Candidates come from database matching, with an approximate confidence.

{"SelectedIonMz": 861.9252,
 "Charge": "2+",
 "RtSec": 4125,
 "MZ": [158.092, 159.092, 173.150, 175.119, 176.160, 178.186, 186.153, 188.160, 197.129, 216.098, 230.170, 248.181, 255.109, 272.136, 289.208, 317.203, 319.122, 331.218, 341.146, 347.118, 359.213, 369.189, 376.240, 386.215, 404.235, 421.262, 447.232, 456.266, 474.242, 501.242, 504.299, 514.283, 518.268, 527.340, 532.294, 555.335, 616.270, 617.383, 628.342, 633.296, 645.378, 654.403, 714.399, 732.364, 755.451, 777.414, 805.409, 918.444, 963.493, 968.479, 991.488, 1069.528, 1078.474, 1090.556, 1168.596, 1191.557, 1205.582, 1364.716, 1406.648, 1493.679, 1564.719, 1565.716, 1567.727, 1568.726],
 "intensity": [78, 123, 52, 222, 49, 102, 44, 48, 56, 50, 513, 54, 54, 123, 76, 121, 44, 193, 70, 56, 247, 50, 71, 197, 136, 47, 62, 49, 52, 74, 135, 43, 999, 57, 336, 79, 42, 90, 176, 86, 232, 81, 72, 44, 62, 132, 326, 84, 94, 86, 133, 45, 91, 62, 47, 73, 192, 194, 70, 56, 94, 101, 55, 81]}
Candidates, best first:
* [TMT6plex]-SSQLC[Carbamidomethyl]WVDAGTNR | very high
PTMs: a TMT 6/10/11-plex tag on the N-terminus and carbamidomethylation on C5
Elemental formula: C69[13C]4H116N21[15N]O24S
Theoretical neutral mass: 1721.8358 Da
Cleavages seen: 10 of 12
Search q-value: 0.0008
Taxon: Homo sapiens
Observed mass: 1721.836 Da
Termini: one end was not made by the enzyme
Order not fixed by the main ion series: G10-N12
Matched peaks:
- 175.119: y1
- 447.232: y4
- 518.268: y5
- 633.296: y6
- 732.364: y7
- 918.444: y8
- 1078.474: y9
- 1191.557: y10
- 1406.648: y12
- 317.203: b1
- 404.235: b2
- 532.294: b3
- 645.378: b4
- 805.409: b5
- 991.488: b6
- 1090.556: b7
- 1205.582: b8
- 158.092: y1-NH3
- 272.136: y2-NH3
- 501.242: y5-NH3
- 616.270: y6-NH3
- 514.283: b3-H2O
- 289.208: a1
- 376.240: a2
- 504.299: a3
- 617.383: a4
- 777.414: a5
- 963.493: a6
- 216.098: internal SQ
- 319.122: internal C[Carbamidomethyl]W-CO
- 347.118: internal C[Carbamidomethyl]W
- 159.092: Imm-W
- 230.170: intact tag

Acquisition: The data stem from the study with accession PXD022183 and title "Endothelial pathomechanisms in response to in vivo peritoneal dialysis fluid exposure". Origin (species): Homo sapiens. Proteins were proteolysed with trypsin. Mass spectrometer: Q Exactive. Fragmentation method: HCD.